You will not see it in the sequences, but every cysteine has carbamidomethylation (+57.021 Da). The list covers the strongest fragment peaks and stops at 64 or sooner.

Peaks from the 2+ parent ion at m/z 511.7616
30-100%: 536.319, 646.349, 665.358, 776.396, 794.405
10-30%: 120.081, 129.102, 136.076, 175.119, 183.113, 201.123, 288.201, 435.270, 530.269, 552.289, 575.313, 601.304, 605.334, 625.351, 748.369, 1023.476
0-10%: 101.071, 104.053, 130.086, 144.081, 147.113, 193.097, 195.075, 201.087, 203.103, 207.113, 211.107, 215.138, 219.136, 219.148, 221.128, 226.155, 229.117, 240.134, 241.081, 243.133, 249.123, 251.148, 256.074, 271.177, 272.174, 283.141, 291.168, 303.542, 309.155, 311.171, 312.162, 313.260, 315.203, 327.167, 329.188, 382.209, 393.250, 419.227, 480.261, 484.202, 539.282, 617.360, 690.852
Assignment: EVEETFLR 0.99
Elemental formula: C45H71N11O16
Calculated monoisotopic mass: 1021.5080 Da
Error: +0.6 ppm
Share of listed intensity explained: 46%
Protein: Translation initiation factor eIF2B subunit epsilon (CHLRE_12g502200v5, A0A2K3D371)
Ions assigned: [(120.081, "imm. F"), (175.119, "y1"), (201.123, "a2"), (211.107, "b2-18"), (221.128, "TF-28 internal"), (229.117, "b2"), (249.123, "TF internal"), (271.177, "y2-17"), (288.201, "y2"), (435.270, "y3"), (536.319, "y4"), (665.358, "y5"), (776.396, "y6-18"), (794.405, "y6")]

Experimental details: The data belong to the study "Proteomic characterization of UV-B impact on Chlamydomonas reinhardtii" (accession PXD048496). Taxon: Chlamydomonas reinhardtii. Enzymatic digestion was performed using trypsin. Instrument = Q Exactive HF.